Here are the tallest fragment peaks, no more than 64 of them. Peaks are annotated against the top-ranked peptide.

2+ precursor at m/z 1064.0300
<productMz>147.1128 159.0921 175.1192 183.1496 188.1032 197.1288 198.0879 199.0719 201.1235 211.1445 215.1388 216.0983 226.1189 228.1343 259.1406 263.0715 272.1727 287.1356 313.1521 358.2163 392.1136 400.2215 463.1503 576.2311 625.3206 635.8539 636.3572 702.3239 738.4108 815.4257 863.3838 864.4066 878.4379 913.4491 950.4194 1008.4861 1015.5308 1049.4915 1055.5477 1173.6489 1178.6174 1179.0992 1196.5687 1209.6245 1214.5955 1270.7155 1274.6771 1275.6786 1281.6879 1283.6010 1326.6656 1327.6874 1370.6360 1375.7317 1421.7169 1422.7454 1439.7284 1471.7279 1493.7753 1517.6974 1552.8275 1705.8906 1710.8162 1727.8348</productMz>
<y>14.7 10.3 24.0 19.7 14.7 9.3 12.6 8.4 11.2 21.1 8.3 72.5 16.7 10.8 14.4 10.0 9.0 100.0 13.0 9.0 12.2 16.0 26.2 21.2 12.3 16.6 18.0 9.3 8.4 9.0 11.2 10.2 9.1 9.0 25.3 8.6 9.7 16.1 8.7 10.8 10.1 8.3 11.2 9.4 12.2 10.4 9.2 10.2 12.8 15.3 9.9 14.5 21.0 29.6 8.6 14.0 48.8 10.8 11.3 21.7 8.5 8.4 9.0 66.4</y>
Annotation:
y1 147.1128
immonium W 159.0921
int(LP-CO) 183.1496
a2 188.1032
b2-H2O 198.0879
int(LP) 211.1445
b2 216.0983
a3 259.1406
b3 287.1356
int(PIF) 358.2163
b4 400.2215
y7 863.3838
y15++ 864.4066
y8 950.4194
y9 1049.4915
y10 1196.5687
y11 1283.6010
y12 1370.6360
y13 1517.6974
y15-NH3 1710.8162
y15 1727.8348
Top candidate: [Carbamidomethyl]-SAALPIFSSFVSNWDEATK [likely, 70%]
Neutral mass: 2126.045 Da

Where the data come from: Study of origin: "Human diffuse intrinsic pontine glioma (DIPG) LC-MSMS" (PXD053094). Derived from Homo sapiens. Recorded for this sample: material: anti-Flag immunoprecipitate from whole-cell lysate; extract: Flag affinity pull-down, SDS-PAGE gel bands. Enzymatic digestion was performed using trypsin. MS/MS on Q Exactive HF, fragmentation by HCD.